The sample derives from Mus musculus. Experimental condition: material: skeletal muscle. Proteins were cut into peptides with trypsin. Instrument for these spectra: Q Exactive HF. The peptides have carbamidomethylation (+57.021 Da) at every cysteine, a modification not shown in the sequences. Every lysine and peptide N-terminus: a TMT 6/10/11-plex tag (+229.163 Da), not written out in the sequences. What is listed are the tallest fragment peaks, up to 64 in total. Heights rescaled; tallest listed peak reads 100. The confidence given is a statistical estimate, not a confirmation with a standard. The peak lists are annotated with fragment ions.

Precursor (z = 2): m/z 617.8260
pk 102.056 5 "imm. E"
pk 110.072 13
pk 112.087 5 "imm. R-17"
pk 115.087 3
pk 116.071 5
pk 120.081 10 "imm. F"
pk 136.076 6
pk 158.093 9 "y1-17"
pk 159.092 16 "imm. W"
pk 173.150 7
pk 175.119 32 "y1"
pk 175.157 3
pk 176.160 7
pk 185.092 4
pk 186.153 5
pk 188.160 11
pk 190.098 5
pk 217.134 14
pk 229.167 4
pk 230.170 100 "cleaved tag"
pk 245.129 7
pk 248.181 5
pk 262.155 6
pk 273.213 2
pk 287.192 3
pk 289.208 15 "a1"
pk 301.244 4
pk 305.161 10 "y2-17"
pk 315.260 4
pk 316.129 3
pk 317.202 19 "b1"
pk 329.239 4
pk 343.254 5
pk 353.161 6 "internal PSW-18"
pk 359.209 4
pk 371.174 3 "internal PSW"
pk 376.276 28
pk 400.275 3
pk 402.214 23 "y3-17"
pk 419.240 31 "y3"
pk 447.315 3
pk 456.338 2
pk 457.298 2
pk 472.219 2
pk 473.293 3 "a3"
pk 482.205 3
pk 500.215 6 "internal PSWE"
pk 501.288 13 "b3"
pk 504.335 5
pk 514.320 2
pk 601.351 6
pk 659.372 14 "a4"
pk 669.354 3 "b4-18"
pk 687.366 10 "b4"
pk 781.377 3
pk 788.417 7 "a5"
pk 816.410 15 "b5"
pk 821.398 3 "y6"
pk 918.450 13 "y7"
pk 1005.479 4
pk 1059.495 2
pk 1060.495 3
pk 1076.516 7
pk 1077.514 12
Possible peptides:
  SPSWEPFR (confidence 99%)
Modified residues: only the fixed ones
Molecular formula: C55[13C]4H84N13[15N]O15
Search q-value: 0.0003
Source protein: Heat shock protein beta-1 (Hspb1, P14602)
Residues: 13-20
Stretches of unproven order: P6-F7